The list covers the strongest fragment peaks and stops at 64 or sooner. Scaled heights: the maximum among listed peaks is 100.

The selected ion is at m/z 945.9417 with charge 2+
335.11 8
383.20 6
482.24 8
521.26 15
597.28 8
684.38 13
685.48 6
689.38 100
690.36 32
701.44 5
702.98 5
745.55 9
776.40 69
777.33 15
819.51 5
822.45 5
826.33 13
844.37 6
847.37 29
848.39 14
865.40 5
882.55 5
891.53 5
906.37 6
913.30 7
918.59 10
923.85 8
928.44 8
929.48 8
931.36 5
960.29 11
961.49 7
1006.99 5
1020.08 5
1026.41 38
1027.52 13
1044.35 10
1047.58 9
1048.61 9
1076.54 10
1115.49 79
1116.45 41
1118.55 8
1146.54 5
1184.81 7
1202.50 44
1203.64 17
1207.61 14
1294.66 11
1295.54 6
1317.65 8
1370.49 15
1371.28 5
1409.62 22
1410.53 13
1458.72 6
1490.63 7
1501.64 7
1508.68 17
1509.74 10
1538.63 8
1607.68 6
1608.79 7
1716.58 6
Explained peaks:
  335.11 y2
  521.26 y4
  689.38 y6
  776.40 y7
  847.37 y8
  1047.58 y10
  1207.61 y11
  1294.66 y12
  1409.62 y13
  1508.68 y14
  1607.68 y15
  383.20 b3
  482.24 b4
  597.28 b5
  684.38 b6
  844.37 b7
  931.36 b8
  1044.35 b9
  1115.49 b10
  1202.50 b11
  1370.49 b13
  1490.63 y14-H2O
  826.33 b7-H2O
  913.30 b8-H2O
  1026.41 b9-H2O
  1538.63 b15-H2O
  685.48 b6 iso1
  690.36 y6 iso1
  777.33 y7 iso1
  848.39 y8 iso1
  1027.52 b9-H2O iso1
  1116.45 b10 iso1
  1203.64 b11 iso1
  1295.54 y12 iso1
  1410.53 y13 iso1
  1509.74 y14 iso1
  1608.79 y15 iso1
Assignment: [Carbamidomethyl]-PEVVDSC[Carbamidomethyl]SLASPASVC[Carbamidomethyl]R
Probability correct: 0.75
Neutral mass: 1889.869 Da

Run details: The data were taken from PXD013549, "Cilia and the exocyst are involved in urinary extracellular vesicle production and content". Sample: Canis lupus familiaris. Recorded for this sample: strain: MDCK; material: extracellular vesicles from conditioned medium; medium: MEM with 5% exosome-depleted FBS; extract: ultracentrifugation pellet, tryptic digest. Proteins were subjected to digestion with trypsin. Spectra were acquired on LTQ Orbitrap Elite. Expect fragment mass errors of up to 0.5 m/z.